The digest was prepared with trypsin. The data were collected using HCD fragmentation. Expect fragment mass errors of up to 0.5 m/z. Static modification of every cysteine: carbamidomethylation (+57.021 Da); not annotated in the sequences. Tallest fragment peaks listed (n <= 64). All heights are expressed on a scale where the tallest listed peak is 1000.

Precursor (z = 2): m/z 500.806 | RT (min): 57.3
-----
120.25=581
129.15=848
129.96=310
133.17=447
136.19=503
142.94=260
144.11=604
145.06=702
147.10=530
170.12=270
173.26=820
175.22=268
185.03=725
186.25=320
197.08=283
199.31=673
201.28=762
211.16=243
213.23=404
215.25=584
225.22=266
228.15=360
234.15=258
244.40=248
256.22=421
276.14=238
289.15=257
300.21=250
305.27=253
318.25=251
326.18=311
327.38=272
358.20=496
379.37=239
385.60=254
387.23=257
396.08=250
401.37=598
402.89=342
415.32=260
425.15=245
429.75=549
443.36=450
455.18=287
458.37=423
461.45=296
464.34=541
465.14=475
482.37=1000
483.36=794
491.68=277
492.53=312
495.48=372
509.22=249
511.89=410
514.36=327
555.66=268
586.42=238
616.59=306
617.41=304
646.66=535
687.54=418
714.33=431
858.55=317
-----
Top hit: ITVTPLAASK - high, 90%
Matched intensity: 15% | Source protein: Mannosyltransferase (DR_A0039, Q9RZB5) | Organism: Deinococcus radiodurans | Precursor neutral mass: 999.597 Da
Interpreted peaks:
129.15  y1-H2O+
215.25  b2+
147.10  y1+
687.54  y7+
197.08  b2-H2O+
415.32  b4+
234.15  y2+
387.23  a4+
305.27  y3+
586.42  y6+